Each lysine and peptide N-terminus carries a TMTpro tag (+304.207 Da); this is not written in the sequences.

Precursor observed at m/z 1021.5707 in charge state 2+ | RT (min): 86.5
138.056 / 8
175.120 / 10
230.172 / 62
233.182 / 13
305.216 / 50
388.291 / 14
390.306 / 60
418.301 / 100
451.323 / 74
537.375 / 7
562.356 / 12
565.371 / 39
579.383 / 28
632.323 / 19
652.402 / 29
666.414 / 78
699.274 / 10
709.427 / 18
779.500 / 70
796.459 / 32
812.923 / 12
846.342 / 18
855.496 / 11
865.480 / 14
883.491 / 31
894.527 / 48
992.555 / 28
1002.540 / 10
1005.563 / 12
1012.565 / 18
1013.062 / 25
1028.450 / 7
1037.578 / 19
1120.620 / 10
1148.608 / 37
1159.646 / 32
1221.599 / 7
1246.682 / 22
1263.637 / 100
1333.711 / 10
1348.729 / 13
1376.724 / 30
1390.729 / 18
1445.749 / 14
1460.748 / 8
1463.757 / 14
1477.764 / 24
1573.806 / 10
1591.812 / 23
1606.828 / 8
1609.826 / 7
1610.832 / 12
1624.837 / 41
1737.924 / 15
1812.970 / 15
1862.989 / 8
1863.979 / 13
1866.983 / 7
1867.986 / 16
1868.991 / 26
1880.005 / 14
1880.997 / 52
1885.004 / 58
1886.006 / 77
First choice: IFSGSSHQDLSQK (about even, 50%); LFSGSSHQDLSQK (about even, 50%)
Precursor neutral mass: 2041.127 Da
Matched peaks (first sequence):
m/z 418.301: b1
m/z 1263.637: b9
m/z 666.414: y3
m/z 451.323: y1
m/z 779.500: y4
m/z 390.306: a1
m/z 305.216: cleaved tag
m/z 894.527: y5
m/z 1624.837: y12
m/z 565.371: b2
m/z 1148.608: b8
m/z 796.459: b5
m/z 1159.646: y7
m/z 883.491: b6
m/z 1376.724: b10
m/z 652.402: b3
m/z 579.383: y2
m/z 1013.062: p-NH3 2+
m/z 1477.764: y11
m/z 1591.812: b12
m/z 1246.682: y8
m/z 632.323: b9 2+
m/z 709.427: b4
m/z 1390.729: y10
m/z 1012.565: p-H2O 2+
m/z 1445.749: b11-H2O
m/z 1463.757: b11
m/z 865.480: b6-H2O
m/z 1348.729: a10
m/z 1005.563: y6-NH3
m/z 562.356: y2-NH3
m/z 812.923: y12 2+
m/z 855.496: a6
m/z 1002.540: b7-H2O
m/z 1333.711: y9
m/z 1120.620: a8
m/z 1573.806: b12-H2O
m/z 1460.748: y11-NH3
m/z 1606.828: y12-H2O
m/z 537.375: a2

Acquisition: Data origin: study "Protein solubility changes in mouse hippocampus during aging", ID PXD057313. In terms of species, the sample is from Mus musculus. Sample conditions: run type: fraction series; material: hippocampus; fraction: 13. Protein digestion was performed with trypsin. Tandem mass spectra were obtained on Orbitrap Exploris 480 by means of HCD fragmentation.